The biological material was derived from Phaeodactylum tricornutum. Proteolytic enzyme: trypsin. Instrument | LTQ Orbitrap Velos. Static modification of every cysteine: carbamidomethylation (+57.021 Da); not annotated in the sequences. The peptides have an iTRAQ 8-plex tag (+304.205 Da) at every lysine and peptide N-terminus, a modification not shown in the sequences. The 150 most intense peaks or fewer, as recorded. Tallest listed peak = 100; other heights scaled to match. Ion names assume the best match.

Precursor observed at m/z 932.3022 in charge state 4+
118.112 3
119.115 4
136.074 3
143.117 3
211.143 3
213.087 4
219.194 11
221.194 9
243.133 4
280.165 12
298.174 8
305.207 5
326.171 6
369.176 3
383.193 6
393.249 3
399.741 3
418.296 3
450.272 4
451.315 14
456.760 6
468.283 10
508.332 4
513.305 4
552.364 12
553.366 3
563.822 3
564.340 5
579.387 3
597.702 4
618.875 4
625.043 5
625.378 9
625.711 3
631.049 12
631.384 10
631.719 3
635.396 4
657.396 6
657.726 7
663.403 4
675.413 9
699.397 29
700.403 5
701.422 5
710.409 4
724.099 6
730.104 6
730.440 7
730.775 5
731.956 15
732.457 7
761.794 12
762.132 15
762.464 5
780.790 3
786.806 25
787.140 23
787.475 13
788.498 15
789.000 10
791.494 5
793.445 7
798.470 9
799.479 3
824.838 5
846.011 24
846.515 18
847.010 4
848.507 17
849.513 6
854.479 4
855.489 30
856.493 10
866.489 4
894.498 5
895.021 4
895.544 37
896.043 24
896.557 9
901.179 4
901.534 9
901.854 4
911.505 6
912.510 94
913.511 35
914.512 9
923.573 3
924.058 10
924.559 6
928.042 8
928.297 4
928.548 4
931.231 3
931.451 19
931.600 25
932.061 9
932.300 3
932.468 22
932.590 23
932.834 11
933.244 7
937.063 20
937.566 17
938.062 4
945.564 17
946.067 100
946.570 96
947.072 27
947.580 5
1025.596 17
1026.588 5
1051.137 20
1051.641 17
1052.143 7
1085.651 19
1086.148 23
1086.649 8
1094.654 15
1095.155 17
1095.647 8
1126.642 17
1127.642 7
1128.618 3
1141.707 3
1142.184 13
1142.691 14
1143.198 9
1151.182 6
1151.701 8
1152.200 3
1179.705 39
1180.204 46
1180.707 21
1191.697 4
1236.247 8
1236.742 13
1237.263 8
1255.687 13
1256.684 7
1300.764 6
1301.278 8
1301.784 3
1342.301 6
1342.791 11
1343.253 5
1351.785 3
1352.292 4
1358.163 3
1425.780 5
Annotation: 451.315 y1, 552.364 y2, 699.397 y3, 798.470 y4, 399.741 y4++, 855.489 y5, 912.510 y6, 456.760 y6++, 1025.596 y7, 513.305 y7++, 1126.642 y8, 563.822 y8++, 1255.687 y9, 1425.780 y11, 618.875 b6++, 675.413 b7++, 731.956 b8++, 788.498 b9++, 846.011 b10++, 895.544 b11++, 946.067 b12++, 1051.137 b14++, 1094.654 b15++, 1151.182 b16++, 1179.705 b17++, 1236.247 b18++, 1300.764 b19++, 791.494 y5-CH4SO, 848.507 y6-CH4SO, 894.498 y6-H2O, 937.063 b12-H2O++, 1085.651 b15-H2O++, 1142.184 b16-H2O++, 1342.301 b20-H2O++, 1342.791 b20-NH3++, 928.042 prec-NH3++++, 932.300 prec++++, 211.143 internal PL, 243.133 internal IE, 280.165 internal VTP-H2O, 298.174 internal VTP, 468.283 internal PLSLG, 118.112 tag reporter, 119.115 tag reporter, 553.366 y2 isotope, 700.403 y3 isotope, 732.457 b8++ isotope, 789.000 b9++ isotope, 799.479 y4 isotope, 846.515 b10++ isotope, 847.010 b10++ 2nd isotope, 849.513 y6-CH4SO isotope, 856.493 y5 isotope, 896.043 b11++ isotope, 913.511 y6 isotope, 914.512 y6 2nd isotope, 928.297 prec-NH3++++ isotope, 928.548 prec-NH3++++ 2nd isotope, 937.566 b12-H2O++ isotope, 938.062 b12-H2O++ 2nd isotope, 946.570 b12++ isotope, 947.072 b12++ 2nd isotope, 947.580 b12++ 3rd isotope, 1051.641 b14++ isotope, 1052.143 b14++ 2nd isotope, 1086.148 b15-H2O++ isotope, 1086.649 b15-H2O++ 2nd isotope, 1095.155 b15++ isotope, 1095.647 b15++ 2nd isotope, 1127.642 y8 isotope, 1142.691 b16-H2O++ isotope, 1143.198 b16-H2O++ 2nd isotope, 1180.204 b17++ isotope, 1180.707 b17++ 2nd isotope, 1236.742 b18++ isotope, 1256.684 y9 isotope
Top hit: GDVKDILLLDVTPLSLGIETLGGVM[+15.9949]TK
Conf.: confident
Modified residues: oxidation on M25; Elemental formula: C146[13C]21H289N38[15N]3O50S; Precursor error: +3.4 ppm; Backbone bonds with an ion: 20 of 26; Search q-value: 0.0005; From protein: Molecular chaperone DnaK (PTTT1_LOCUS3338, A0A8J9T522); Location: 63-89; Species: Phaeodactylum tricornutum; Precursor neutral mass: 3725.180 Da; Residues the ladder does not order: G1-I6, P13-L14